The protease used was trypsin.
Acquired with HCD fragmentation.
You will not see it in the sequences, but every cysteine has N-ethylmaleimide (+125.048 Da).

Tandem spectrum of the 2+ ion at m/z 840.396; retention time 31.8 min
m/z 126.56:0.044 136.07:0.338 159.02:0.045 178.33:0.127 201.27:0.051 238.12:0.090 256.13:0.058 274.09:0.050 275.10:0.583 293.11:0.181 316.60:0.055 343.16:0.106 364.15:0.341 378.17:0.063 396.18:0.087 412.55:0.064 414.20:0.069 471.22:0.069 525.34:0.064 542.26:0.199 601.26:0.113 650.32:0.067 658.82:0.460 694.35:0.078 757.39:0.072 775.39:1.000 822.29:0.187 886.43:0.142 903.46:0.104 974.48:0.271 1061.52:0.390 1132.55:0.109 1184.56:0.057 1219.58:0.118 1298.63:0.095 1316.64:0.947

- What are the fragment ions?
  - y8+, 775.39
- y9+ +Q, 903.46
- y10+ +A, 974.48
- y11+ +S, 1061.52
- y12+ +A, 1132.55
- y13+ +S, 1219.58
- y14+ +P, 1316.64
- y14++, 658.82
- y15++ +A, 694.35
- b2+ +(ac)-SY, 293.11
- b3+ +A, 364.15
- y8-H2O+, 757.39
- y9-NH3+, 886.43
- y14-H2O+, 1298.63
- y14-NH3++, 650.32
- b2-H2O+, 275.10
- b6-H2O+, 601.26
- internal-APS-H2O, 238.12
- internal-APS, 256.13
- internal-PSAS, 343.16
- internal-PSASA, 414.20
- internal-PSSQA, 471.22
- internal-PSASAQ, 542.26
- imm. Y, 136.07

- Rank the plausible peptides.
  (ac)-SYAPSASAQPSSQASAK
Match probability: 99%